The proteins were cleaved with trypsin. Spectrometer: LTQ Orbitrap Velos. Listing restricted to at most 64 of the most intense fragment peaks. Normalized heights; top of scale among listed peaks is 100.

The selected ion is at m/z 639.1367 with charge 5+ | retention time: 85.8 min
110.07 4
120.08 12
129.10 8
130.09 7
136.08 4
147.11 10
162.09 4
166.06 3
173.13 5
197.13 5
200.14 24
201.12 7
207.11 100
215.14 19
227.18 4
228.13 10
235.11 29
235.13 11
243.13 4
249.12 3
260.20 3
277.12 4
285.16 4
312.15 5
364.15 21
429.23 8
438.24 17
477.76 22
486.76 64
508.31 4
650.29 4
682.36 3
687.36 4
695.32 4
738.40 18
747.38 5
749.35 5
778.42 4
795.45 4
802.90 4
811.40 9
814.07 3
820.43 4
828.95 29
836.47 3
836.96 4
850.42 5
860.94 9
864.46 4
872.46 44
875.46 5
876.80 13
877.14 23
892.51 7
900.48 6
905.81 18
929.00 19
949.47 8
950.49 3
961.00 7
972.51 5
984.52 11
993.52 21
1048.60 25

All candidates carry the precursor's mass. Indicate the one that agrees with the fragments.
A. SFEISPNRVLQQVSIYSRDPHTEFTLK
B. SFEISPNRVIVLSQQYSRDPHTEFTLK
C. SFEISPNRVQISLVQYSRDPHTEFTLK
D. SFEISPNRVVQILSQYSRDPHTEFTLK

Answer: C
Matching the b and y ions to the spectrum gives 14 for A, 14 for B, 16 for C and 14 for D.

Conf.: 0.99
Peak assignments: [(147.11, "y1"), (260.20, "y2"), (508.31, "y4"), (738.40, "y6"), (875.46, "y7"), (438.24, "y7++"), (972.51, "y8"), (486.76, "y8++"), (747.38, "y12++"), (811.40, "y13++"), (860.94, "y14++"), (961.00, "y16++"), (876.80, "y22+++"), (905.81, "y23+++"), (235.11, "b2"), (364.15, "b3"), (129.10, "y1-H2O"), (130.09, "y1-NH3"), (429.23, "y7-H2O++"), (477.76, "y8-H2O++"), (207.11, "a2"), (173.13, "IS-CO internal"), (197.13, "TL-H2O internal"), (200.14, "VQ-CO internal"), (201.12, "IS internal"), (215.14, "TL internal"), (228.13, "VQ internal"), (243.13, "EI internal"), (249.12, "FT internal"), (277.12, "FE internal"), (110.07, "imm(H)"), (120.08, "imm(F)"), (136.08, "imm(Y)"), (877.14, "y22+++ isotope")]